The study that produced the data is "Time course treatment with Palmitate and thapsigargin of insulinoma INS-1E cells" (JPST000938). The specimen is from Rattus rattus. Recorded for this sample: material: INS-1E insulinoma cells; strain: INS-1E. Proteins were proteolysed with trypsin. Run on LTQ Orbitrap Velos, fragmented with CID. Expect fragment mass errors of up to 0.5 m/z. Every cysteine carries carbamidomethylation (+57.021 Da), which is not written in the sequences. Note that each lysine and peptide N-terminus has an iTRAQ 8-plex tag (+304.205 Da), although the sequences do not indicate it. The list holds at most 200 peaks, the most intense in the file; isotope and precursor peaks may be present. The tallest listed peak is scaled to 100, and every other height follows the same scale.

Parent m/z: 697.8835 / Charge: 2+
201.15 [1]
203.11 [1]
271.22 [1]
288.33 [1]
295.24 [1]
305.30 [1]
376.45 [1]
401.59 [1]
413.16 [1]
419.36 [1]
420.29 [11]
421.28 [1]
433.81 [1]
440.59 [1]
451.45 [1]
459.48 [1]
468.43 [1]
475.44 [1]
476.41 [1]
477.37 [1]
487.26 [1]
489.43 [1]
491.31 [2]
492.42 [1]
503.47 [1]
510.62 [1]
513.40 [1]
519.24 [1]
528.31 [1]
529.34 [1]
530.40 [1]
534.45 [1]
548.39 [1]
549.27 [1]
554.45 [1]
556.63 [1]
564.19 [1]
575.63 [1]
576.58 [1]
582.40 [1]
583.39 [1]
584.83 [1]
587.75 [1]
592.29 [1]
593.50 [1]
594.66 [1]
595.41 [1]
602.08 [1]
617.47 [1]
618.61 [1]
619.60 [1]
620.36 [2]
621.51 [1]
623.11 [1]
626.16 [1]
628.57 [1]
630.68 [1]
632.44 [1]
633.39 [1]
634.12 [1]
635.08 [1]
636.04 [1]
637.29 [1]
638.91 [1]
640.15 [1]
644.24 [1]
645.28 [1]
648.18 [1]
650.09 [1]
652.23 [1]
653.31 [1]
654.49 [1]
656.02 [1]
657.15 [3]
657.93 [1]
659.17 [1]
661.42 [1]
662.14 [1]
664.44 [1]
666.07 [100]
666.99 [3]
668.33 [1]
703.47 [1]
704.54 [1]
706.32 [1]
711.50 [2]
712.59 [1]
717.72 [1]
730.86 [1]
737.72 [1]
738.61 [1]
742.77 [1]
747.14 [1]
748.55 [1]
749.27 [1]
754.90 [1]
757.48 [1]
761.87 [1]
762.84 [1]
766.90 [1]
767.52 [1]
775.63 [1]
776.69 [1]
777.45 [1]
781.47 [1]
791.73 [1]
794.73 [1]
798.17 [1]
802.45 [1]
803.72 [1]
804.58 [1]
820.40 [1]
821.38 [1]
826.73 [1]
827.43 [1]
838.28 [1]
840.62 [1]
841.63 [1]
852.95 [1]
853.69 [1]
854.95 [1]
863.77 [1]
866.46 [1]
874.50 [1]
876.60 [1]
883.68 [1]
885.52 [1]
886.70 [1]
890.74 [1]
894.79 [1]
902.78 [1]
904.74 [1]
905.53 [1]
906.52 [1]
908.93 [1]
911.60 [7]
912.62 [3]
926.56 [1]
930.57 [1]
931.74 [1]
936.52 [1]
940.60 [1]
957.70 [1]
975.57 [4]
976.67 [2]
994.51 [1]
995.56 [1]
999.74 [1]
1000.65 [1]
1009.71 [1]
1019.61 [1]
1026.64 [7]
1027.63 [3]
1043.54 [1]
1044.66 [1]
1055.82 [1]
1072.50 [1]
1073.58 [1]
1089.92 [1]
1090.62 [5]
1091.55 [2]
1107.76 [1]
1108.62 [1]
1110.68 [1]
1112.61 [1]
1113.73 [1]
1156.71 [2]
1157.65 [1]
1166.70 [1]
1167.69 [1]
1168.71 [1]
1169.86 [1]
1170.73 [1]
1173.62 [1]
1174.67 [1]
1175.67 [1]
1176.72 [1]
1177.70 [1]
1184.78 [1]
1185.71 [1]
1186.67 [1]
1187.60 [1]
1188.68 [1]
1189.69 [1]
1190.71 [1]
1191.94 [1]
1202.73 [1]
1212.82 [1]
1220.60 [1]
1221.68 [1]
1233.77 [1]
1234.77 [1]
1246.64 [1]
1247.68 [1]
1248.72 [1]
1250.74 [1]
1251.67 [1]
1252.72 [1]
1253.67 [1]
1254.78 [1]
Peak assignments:
975.57	y8
420.29	b1 +D
620.36	b3 +AE
1090.62	b7-NH3
421.28	b1 isotope
621.51	b3 isotope
1091.55	b7-NH3 isotope
Putative IDs: {"DAEM[+15.9949]VQLLR": "90%"}
Modified residues: oxidation on M4 | Bonds covered: 2 of 8 | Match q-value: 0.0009 | Neutral mass: 1393.752 Da